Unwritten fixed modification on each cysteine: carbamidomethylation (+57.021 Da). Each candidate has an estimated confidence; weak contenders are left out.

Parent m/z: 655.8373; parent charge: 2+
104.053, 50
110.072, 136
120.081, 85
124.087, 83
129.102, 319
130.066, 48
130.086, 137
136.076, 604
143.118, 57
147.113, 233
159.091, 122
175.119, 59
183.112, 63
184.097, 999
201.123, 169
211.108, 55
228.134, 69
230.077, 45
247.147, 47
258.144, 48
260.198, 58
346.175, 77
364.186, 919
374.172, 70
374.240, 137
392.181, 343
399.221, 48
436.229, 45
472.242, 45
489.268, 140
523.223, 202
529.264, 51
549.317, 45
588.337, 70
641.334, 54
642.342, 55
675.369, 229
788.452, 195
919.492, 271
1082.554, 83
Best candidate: K[Succinyl]YMLSVDNLK
P(correct): 99%
Formula: C58H95N13O19S
Intensity explained: 67%
Bond coverage: 9 of 9
From protein: Dynamin-1 (Dnm1, P39053)
Location: 562-571
Species: Mus musculus
Observed mass: 1309.660 Da
Order not fixed by the main ion series: none
Interpreted peaks:
| m/z | ion |
|---|---|
| 147.113 | y1 |
| 260.198 | y2 |
| 374.240 | y3 |
| 489.268 | y4 |
| 588.337 | y5 |
| 675.369 | y6 |
| 788.452 | y7 |
| 919.492 | y8 |
| 1082.554 | y9 |
| 392.181 | b2 |
| 523.223 | b3 |
| 129.102 | y1-18 |
| 130.086 | y1-17 |
| 472.242 | y4-17 |
| 374.172 | b2-18 |
| 201.123 | a1 |
| 364.186 | a2 |
| 228.134 | int NL |
| 230.077 | int DN |
| 104.053 | immonium M |
| 136.076 | immonium Y |

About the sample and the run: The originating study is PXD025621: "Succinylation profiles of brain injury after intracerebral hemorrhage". Source organism: Mus musculus. The study asks how lysine succinylation of brain proteins changes after intracerebral hemorrhage in mice. Hemorrhage was induced by collagenase injection into the left striatum, with saline-injected sham controls. Brain tissue was taken 3 days later for label-free quantitative succinylproteomics, with three biological replicates per group. Sample details: strain: C57BL/6; material: brain tissue; treatment: sham (saline injection); time: 3 days after surgery; extract: succinyllysine-enriched peptides. For digestion, trypsin was used. Fragmentation: HCD; instrument: Q Exactive HF.